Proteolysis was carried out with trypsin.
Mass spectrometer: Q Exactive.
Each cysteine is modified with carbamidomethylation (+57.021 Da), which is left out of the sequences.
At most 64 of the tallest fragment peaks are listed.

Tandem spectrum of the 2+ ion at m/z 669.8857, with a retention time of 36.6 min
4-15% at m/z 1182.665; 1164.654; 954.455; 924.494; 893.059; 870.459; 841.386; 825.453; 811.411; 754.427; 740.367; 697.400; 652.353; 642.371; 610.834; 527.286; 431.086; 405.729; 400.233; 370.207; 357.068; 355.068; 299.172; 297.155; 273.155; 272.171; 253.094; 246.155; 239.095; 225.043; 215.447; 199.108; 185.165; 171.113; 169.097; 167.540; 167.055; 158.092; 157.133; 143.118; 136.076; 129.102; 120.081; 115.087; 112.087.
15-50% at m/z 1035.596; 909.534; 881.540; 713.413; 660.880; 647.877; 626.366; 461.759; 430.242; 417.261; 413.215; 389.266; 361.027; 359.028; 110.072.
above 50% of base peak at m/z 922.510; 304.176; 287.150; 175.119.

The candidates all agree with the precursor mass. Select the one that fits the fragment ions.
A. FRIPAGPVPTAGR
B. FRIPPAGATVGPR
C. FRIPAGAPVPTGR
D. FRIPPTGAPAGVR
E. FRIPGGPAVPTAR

C, sequence FRIPAGAPVPTGR. b and y ions that find a matching peak: 11 for A, 10 for B, 15 for C, 8 for D and 9 for E.

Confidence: almost certain
Annotation: y1 (175.12), y4 (430.24), y6 (626.37), y7 (697.40), y8 (754.43), y9 (825.45), y10 (922.51), y10^2+ (461.76), y11 (1035.60), b2 (304.18), b3 (417.26), b6 (642.37), b7 (713.41), b9 (909.53), b12 (1164.65), y1-NH3 (158.09), y4-NH3 (413.22), b2-NH3 (287.15), b3-NH3 (400.23), a3 (389.27), a9 (881.54), precursor-H2O^2+ (660.88), internal PA (169.10), internal PT-CO (171.11), internal PT (199.11), internal PAGA (297.16), R-NH3 immonium (112.09), F immonium (120.08)